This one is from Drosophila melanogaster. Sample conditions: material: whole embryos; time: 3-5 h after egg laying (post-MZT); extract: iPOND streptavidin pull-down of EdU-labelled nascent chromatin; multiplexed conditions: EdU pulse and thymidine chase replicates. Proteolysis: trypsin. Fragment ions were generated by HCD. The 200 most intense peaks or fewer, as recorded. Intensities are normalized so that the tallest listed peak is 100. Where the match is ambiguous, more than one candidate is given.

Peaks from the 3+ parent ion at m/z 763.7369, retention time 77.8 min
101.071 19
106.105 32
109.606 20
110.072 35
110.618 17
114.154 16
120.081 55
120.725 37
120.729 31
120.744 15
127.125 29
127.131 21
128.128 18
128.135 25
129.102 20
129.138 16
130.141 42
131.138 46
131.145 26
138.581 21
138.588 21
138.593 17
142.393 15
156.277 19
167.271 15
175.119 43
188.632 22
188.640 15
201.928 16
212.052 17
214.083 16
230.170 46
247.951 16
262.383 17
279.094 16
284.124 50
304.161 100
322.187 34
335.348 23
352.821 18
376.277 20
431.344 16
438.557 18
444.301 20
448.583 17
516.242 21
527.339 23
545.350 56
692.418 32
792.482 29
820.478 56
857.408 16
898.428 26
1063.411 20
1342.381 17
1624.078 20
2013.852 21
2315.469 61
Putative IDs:
* [TMT6plex]-TITFQLSSGVQPGEVPDER, probability 90%
Molecular formula: C97[13C]4H162N25[15N]O34 | Precursor error: +1.6 ppm | Share of listed intensity explained: 51% | Cleavages seen: 8 of 18 | Protein's organism: Drosophila melanogaster | Observed mass: 2288.189 Da
Assigned peaks:
175.119: y1 +R
304.161: y2 +E
516.242: y4 +PD
898.428: y8
444.301: b2 +[TMT6plex]-TI
545.350: b3 +T
692.418: b4 +F
820.478: b5 +Q
527.339: b3-H2O
792.482: a5
284.124: PGE internal
101.071: Q immonium
120.081: F immonium
230.170: whole tag
127.125: reporter ion
127.131: reporter ion
128.128: reporter ion
128.135: reporter ion
129.138: reporter ion
130.141: reporter ion
131.138: reporter ion
131.145: reporter ion